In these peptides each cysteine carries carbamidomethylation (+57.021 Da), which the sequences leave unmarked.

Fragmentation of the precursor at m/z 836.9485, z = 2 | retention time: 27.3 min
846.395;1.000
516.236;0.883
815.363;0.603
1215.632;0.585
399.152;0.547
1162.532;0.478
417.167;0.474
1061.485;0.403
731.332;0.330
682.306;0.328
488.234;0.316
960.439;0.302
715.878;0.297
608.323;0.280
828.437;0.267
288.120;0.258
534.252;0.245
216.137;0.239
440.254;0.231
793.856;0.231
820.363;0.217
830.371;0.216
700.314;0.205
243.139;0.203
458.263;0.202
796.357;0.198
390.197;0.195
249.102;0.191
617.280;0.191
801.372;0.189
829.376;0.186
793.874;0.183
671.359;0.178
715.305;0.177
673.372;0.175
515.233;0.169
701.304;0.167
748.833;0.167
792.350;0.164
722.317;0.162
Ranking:
- IESKPDGTQTLTINR (confidence 0.60)
Observed mass: 1671.882 Da
Matched peaks:
| m/z | ion |
|---|---|
| 1215.632 | y11 |
| 608.323 | y11++ |
| 715.878 | y13++ |
| 458.263 | b4 |
| 440.254 | b4-H2O |
| 828.437 | precursor-NH3++ |

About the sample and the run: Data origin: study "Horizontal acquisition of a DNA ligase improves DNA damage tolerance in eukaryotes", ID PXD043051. Derived from Adineta vaga. The proteins were cleaved with trypsin. Data were collected on timsTOF Pro.